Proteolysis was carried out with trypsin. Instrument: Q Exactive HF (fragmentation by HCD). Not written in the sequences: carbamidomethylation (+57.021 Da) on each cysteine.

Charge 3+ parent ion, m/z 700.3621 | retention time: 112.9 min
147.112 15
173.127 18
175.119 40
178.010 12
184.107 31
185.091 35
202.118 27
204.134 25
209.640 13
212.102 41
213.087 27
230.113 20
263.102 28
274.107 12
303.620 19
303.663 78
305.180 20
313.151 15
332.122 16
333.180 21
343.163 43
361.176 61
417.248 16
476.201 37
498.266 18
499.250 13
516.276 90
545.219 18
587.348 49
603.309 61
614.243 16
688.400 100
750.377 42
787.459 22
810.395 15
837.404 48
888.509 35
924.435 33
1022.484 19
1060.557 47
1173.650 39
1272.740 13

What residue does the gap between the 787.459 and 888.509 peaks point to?
The two peaks differ by 101.050; this matches threonine (T), residue mass 101.048.

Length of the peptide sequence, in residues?
19 residues.

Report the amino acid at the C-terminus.
R = arginine.

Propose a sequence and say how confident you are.
QTPDFHTVIGDTVTGLLER, probability 99%

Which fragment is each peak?
y1+	175.12
y3+	417.25
y5+	587.35
y6+	688.40
y7+	787.46
y8+	888.51
y10+	1060.56
y11+	1173.65
y12+	1272.74
b2+	230.11
b2-H2O+	212.10
b2-NH3+	213.09
b9-NH3+	1022.48
a2+	202.12

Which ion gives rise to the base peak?
m/z 688.400: y6+, the last 6 residues (TGLLER), charge 1+.